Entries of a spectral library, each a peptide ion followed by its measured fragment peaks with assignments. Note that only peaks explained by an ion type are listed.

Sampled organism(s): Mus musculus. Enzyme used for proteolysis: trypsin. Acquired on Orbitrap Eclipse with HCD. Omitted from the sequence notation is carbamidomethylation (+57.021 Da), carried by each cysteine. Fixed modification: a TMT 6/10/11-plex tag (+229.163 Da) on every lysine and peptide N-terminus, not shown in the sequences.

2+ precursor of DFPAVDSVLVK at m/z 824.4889
• 120.081 → 9 = imm. F
• 141.102 → 5 = internal PA-CO
• 169.097 → 9 = internal PA
• 230.170 → 100 = intact tag
• 268.165 → 6 = internal PAV
• 284.124 → 5 = internal VDS-H2O
• 302.134 → 5 = internal VDS
• 345.197 → 96 = b1
• 376.275 → 63 = y1
• 383.192 → 14 = internal PAVD
• 464.270 → 37 = a2
• 470.224 → 5 = internal PAVDS
• 475.344 → 25 = y2
• 492.265 → 34 = b2
• 588.428 → 23 = y3
• 589.318 → 9 = b3
• 632.360 → 7 = a4
• 660.355 → 19 = b4
• 731.428 → 6 = a5
• 759.423 → 6 = b5
• 774.528 → 16 = y5
• 874.450 → 19 = b6
• 889.555 → 9 = y6
• 943.473 → 4 = b7-H2O
• 961.482 → 13 = b7
• 1060.551 → 8 = b8
• 1156.713 → 7 = y9
Est. probability: 0.99

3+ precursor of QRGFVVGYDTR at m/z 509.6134
• 112.087 → 3 = imm. R-NH3
• 120.081 → 14 = imm. F
• 136.076 → 23 = imm. Y
• 158.092 → 11 = y1-NH3
• 175.119 → 25 = y1
• 230.170 → 58 = intact tag
• 257.668 → 4 = b2^2
• 258.156 → 3 = y2-H2O
• 259.140 → 11 = y2-NH3
• 276.166 → 100 = y2
• 286.179 → 5 = b3^2
• 358.229 → 5 = b1
• 359.713 → 6 = b4^2
• 409.247 → 9 = b5^2
• 458.781 → 5 = b6^2
• 487.292 → 13 = b7^2
• 497.303 → 4 = b2-NH3
• 554.324 → 18 = b3-NH3
• 611.278 → 13 = y5
• 626.337 → 14 = b9^2
• 690.423 → 4 = a4
• 701.392 → 23 = b4-NH3
• 710.345 → 8 = y6
• 718.418 → 3 = b4
• 789.492 → 6 = a5
• 800.460 → 10 = b5-NH3
• 817.487 → 5 = b5
• 973.576 → 5 = b7
Est. probability: 0.99

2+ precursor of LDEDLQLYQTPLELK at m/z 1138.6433
• 136.076 → 12 = imm. Y
• 183.149 → 8 = internal PL-CO
• 199.108 → 3 = internal TP
• 211.144 → 7 = internal PL
• 230.170 → 100 = intact tag
• 242.150 → 3 = internal LQ
• 245.077 → 4 = internal DE
• 292.129 → 3 = internal YQ
• 315.259 → 12 = a1
• 340.186 → 6 = internal PLE
• 343.254 → 12 = b1
• 360.103 → 4 = internal DED
• 376.275 → 39 = y1
• 458.281 → 26 = b2
• 489.359 → 16 = y2
• 559.329 → 5 = a3
• 587.323 → 8 = b3
• 600.390 → 4 = y3-H2O
• 618.402 → 8 = y3
• 702.350 → 60 = b4
• 787.441 → 4 = a5
• 815.434 → 13 = b5
• 828.538 → 16 = y5
• 915.498 → 9 = a6
• 929.585 → 5 = y6
• 943.492 → 33 = b6
• 1028.580 → 3 = a7
• 1029.580 → 3 = a7+i
• 1056.576 → 12 = b7
• 1219.637 → 5 = b8
Est. probability: 0.99

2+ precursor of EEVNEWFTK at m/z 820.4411
• 120.081 → 9 = imm. F
• 159.092 → 3 = imm. W
• 230.170 → 100 = intact tag
• 331.218 → 7 = a1
• 359.213 → 10 = b1
• 376.275 → 38 = y1
• 460.260 → 7 = a2
• 477.323 → 5 = y2
• 488.255 → 17 = b2
• 559.328 → 3 = a3
• 587.323 → 6 = b3
• 624.391 → 6 = y3
• 701.366 → 9 = b4
• 802.414 → 6 = a5
• 810.469 → 4 = y4
• 830.407 → 9 = b5
Est. probability: 0.99